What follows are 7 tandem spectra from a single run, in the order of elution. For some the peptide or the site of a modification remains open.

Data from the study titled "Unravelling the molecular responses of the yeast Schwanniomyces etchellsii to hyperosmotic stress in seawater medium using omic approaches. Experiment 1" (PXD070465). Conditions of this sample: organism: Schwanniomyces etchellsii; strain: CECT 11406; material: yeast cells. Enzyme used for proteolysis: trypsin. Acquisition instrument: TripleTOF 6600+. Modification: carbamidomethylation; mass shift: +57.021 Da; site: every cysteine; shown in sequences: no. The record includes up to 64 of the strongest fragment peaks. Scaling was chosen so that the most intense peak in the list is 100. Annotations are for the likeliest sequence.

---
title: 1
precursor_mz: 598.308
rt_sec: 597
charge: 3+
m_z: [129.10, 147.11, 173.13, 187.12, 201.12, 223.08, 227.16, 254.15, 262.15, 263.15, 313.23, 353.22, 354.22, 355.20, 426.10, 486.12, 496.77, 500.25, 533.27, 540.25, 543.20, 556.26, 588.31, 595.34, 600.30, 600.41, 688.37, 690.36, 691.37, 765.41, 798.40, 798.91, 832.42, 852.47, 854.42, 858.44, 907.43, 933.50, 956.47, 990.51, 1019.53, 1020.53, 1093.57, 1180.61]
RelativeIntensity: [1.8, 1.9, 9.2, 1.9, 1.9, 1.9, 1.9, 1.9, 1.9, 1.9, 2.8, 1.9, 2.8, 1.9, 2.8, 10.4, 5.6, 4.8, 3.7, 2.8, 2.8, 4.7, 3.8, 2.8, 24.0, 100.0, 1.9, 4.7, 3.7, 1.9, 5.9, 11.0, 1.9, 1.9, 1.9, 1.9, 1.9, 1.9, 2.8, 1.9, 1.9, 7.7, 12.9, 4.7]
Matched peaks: -
Rank 1: unassigned

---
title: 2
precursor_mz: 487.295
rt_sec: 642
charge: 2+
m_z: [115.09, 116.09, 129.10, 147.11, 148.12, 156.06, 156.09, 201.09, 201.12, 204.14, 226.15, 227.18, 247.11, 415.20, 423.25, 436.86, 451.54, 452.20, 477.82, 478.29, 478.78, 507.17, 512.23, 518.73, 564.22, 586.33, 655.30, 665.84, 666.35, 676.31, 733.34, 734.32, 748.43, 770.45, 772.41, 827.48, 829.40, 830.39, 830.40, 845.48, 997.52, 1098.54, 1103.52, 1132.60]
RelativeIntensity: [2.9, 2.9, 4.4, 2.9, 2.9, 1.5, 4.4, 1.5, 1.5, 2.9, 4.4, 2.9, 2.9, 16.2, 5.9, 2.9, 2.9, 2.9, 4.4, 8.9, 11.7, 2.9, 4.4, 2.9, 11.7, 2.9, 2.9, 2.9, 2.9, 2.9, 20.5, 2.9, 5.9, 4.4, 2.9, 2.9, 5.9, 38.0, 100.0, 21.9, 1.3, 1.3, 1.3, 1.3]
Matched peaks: {"y1": 147.11, "y7": 748.43, "y8": 845.48, "y8^2": 423.25, "b2": 226.15, "b5": 586.33, "b7": 770.45, "b8": 827.48, "y1-18": 129.10, "precursor-18^2": 478.29, "precursor-17^2": 478.78}
Rank 1: KPFVNALGK [medium, 80%]

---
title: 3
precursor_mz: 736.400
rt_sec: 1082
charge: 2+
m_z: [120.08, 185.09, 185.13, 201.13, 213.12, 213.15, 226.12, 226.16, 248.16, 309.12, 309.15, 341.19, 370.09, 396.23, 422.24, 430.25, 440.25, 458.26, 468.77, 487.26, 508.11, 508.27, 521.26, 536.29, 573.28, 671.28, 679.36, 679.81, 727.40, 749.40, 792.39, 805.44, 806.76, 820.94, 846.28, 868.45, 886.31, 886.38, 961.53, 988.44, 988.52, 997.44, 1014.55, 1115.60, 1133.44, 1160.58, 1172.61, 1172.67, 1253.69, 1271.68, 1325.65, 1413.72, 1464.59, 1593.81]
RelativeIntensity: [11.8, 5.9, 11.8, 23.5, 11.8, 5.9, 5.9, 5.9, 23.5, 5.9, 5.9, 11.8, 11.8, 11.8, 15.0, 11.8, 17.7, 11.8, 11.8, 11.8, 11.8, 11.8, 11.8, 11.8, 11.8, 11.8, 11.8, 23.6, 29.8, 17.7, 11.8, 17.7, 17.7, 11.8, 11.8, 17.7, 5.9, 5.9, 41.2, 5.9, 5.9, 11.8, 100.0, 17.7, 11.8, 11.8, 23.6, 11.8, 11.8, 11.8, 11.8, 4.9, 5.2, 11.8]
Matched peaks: {"y9": 1014.55, "y10": 1115.60, "y11": 1172.61, "y12": 1271.68, "b2": 201.13, "b5": 458.26, "y12-18": 1253.69, "b5-18": 440.25, "precursor-18^2": 727.40}
Rank 1: VTVGTPAENETLLK [medium, 65%]

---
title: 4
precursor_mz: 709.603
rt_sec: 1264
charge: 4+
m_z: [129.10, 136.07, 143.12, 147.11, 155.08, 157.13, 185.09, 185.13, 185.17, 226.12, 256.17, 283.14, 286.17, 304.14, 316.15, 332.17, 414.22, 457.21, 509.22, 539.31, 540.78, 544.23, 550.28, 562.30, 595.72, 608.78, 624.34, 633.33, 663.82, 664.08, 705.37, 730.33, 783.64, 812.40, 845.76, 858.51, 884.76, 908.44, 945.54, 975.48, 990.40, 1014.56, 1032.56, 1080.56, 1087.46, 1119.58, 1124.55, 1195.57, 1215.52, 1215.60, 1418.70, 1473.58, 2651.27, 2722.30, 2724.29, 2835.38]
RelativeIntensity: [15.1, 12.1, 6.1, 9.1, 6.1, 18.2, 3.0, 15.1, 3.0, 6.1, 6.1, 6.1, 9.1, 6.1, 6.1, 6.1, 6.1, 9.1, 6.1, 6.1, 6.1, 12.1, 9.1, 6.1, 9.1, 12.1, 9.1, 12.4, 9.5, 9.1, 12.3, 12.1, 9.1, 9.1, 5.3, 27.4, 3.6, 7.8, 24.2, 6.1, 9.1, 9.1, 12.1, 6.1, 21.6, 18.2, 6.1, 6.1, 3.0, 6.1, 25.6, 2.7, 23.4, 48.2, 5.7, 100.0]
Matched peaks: {"y8": 990.40, "y9": 1087.46, "y9^2": 544.23, "y16^2": 975.48, "y20^3": 812.40, "y22": 2651.27, "y23": 2722.30, "b2": 185.13, "a2": 157.13, "precursor": 2835.38}
Rank 1: IATDDTIRQHLNEIKPGSCNSYFR [medium, 80%]

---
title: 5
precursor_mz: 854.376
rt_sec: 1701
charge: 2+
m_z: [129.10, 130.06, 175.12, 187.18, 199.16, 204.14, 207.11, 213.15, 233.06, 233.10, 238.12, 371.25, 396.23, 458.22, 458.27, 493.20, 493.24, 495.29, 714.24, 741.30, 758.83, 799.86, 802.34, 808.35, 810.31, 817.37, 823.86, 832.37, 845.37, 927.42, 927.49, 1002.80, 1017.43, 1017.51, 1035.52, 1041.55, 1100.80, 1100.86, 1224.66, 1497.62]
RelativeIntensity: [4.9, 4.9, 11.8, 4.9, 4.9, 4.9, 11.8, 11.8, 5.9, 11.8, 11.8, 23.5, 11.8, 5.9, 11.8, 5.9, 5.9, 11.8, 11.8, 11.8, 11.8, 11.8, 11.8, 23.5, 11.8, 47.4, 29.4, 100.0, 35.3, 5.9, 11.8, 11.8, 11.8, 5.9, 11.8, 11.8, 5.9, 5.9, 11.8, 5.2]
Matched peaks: -
Rank 1: no reliable match

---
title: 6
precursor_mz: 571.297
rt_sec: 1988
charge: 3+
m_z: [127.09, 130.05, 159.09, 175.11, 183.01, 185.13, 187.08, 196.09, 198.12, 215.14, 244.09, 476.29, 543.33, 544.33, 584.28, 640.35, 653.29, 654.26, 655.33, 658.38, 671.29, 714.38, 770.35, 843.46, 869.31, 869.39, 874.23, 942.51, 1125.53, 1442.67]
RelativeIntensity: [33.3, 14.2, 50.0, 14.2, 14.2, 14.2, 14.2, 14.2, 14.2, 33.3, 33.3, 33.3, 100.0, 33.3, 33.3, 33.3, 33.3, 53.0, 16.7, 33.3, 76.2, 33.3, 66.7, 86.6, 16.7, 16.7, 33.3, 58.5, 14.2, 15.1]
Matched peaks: {"y4": 543.33, "y6": 843.46, "y7": 942.51, "b2": 244.09, "b6": 671.29, "b7": 770.35, "y5-17": 640.35, "b6-18": 653.29, "b6-17": 654.26}
Rank 1: ENLQDAVVWNPWIK [fairly high, 85%]
Cleavages seen: 5 of 13; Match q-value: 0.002; Residues the ladder does not order: E1-N2, L3-A6, W9-N10, P11-K14

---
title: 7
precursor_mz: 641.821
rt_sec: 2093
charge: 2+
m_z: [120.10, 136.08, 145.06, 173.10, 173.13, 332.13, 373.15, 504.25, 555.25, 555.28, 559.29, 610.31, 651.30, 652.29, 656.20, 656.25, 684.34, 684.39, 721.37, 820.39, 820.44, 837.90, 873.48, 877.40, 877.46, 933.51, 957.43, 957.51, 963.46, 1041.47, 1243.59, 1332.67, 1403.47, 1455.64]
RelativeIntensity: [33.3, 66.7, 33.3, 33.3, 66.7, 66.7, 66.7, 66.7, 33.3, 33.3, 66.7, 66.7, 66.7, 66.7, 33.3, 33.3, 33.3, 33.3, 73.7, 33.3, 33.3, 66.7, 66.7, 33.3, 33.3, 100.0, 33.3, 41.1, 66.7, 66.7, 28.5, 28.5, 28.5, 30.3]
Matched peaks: {"y6": 721.37, "y7": 820.44, "y8": 933.51, "b3-18": 332.13}
Rank 1: DSFLVDLMTNK [medium, 80%]